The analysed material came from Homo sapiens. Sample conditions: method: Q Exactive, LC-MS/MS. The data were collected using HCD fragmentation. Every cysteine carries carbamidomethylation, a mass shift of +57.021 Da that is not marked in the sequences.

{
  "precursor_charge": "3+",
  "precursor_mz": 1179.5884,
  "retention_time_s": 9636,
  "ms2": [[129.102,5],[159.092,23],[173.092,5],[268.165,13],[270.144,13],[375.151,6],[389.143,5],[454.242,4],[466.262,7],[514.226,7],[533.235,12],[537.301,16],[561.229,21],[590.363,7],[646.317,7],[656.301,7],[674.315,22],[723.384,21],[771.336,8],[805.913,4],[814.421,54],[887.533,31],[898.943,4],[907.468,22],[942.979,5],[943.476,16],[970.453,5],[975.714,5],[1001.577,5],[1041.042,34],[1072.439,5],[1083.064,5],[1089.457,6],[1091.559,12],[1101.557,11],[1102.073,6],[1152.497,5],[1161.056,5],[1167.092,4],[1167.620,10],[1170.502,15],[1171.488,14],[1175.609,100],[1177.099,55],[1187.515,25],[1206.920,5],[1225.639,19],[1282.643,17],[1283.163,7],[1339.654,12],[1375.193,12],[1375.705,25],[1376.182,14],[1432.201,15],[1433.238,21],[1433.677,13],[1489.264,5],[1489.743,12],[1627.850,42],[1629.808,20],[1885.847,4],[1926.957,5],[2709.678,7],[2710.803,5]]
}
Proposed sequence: ATSDWLNANN(+0.98)VPATPVAWPSQEGQNPSLSSIRK, 55%; ATSDWLNAN(+0.98)NVPATPVAWPSQEGQNPSLSSIRK, 40%
Localization is not certain.
Protein: Carbamoyl-phosphate synthase [ammonia], mitochondrial (CPS1, P31327)
Location: 1393-1425
Protein's organism: Homo sapiens
Observed mass: 3535.743 Da
Interpreted peaks (first sequence): {"y1-H2O+": 129.102, "imm W": 159.092, "b2+": 173.092, "internal-VPA": 268.165, "internal-PAT": 270.144, "b4+": 375.151, "internal-SDW": 389.143, "internal-PVAW": 454.242, "internal-PATPV": 466.262, "a5+": 533.235, "internal-PATPVA": 537.301, "b5+": 561.229, "y5+": 590.363, "a6+": 646.317, "b6-H2O+": 656.301, "b6+": 674.315, "b7-NH3+": 771.336, "y15-NH3++": 805.913, "y15++": 814.421, "y8+": 887.533, "y16-NH3++": 898.943, "y16++": 907.468, "y17++": 942.979, "y9+": 1001.577, "y19++": 1041.042, "y20-NH3++": 1083.064, "y20++": 1091.559, "y22-NH3++": 1167.092, "b11-NH3+": 1170.502, "y22++": 1175.609, "b11+": 1187.515, "y24++": 1282.643, "y25++": 1339.654, "y26++": 1375.193, "y26++ isotope": 1375.705, "y27++": 1432.201, "y15+": 1627.850}